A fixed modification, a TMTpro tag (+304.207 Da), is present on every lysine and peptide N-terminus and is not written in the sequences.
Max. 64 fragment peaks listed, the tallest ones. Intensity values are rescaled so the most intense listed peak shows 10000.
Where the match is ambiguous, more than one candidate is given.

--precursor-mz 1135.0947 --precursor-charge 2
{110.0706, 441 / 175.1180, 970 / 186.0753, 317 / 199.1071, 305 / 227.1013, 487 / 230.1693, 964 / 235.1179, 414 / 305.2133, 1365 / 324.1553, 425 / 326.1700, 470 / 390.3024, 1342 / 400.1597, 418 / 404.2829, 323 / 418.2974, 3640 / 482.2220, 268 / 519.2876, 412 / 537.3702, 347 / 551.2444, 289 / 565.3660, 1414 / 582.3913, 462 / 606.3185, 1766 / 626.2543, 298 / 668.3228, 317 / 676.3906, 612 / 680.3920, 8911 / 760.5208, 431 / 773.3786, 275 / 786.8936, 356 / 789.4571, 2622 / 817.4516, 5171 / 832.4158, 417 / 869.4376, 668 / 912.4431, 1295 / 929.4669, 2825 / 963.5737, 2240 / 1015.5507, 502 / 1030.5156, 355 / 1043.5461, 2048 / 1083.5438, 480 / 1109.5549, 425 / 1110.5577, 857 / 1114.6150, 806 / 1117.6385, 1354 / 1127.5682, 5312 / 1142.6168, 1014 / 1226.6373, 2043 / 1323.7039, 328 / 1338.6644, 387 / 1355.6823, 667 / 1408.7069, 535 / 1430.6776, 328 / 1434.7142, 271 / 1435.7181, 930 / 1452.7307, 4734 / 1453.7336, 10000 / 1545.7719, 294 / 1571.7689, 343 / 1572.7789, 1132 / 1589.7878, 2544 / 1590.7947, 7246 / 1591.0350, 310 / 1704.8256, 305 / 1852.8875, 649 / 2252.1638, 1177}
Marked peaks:
  175.12 y1+
  519.29 y5+
  606.32 y6+
  832.42 y8+
  929.47 y9+
  1030.52 y10+
  1127.57 y11+
  1226.64 y12+
  1355.68 y13+
  1452.73 y14+
  1589.79 y15+
  1704.83 y16+
  418.30 b1+
  565.37 b2+
  680.39 b3+
  817.45 b4+
  1043.55 b6+
  1142.62 b7+
  912.44 y9-NH3+
  1109.55 y11-H2O+
  1434.71 y14-H2O+
  1571.77 y15-H2O+
  390.30 a1+
  537.37 a2+
  789.46 a4+
  1015.55 a6+
  1114.62 a7+
  199.11 int(PT)
  227.10 int(PE)
  235.12 int(HP)
  324.16 int(PPE)
  326.17 int(PEV)
  400.16 int(FDH)
  482.22 int(PPESA)
  110.07 Imm-H
  305.21 whole tag
Proposed peptides:
* LFDHPEVPTPPESASVSR | 0.99
Modified residues: only the fixed ones
Chemical formula: C95[13C]7H158N24[15N]2O32
Cleavages seen: 13 of 17
Protein: Fatty acid synthase (Fasn, P19096)
Position in protein: 968-985

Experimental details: This sample is of Mus musculus origin. Conditions of this sample: strain: C57BL/6J; genotype: wild type; mixed in run: ages 6, 15, 24 and 30 months. Peptides were produced with trypsin as the protease. MS instrument: Orbitrap Fusion Lumos.